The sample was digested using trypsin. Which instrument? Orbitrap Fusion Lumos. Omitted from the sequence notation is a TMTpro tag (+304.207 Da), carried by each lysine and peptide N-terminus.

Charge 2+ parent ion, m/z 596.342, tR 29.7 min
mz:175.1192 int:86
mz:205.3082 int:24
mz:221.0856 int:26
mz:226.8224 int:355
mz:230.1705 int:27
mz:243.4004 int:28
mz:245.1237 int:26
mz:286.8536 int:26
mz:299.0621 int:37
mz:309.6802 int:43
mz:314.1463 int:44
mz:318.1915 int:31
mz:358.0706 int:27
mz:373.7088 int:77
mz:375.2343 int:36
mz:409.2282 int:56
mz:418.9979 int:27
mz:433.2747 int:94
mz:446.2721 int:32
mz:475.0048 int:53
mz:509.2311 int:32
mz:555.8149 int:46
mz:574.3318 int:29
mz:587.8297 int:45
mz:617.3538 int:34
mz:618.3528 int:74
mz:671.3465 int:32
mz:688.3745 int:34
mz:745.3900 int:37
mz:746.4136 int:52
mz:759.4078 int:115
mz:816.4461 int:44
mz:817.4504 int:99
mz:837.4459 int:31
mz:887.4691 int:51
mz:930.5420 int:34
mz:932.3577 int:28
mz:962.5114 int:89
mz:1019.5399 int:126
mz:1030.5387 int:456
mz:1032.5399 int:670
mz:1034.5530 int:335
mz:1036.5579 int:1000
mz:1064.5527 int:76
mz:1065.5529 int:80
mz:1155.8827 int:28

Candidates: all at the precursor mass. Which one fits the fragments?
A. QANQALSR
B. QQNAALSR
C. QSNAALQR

QANQALSR, labeled A. b and y ions matched to peaks: 11 for A, 8 for B and 3 for C.

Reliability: 0.99
What each peak is: 175.1192 -> y1 | 245.1237 -> y2-NH3 | 375.2343 -> y3 | 433.2747 -> b1 | 446.2721 -> y4 | 574.3318 -> y5 | 587.8297 -> parent-NH3^2 | 618.3528 -> b3 | 671.3465 -> y6-NH3 | 688.3745 -> y6 | 746.4136 -> b4 | 759.4078 -> y7 | 817.4504 -> b5 | 930.5420 -> b6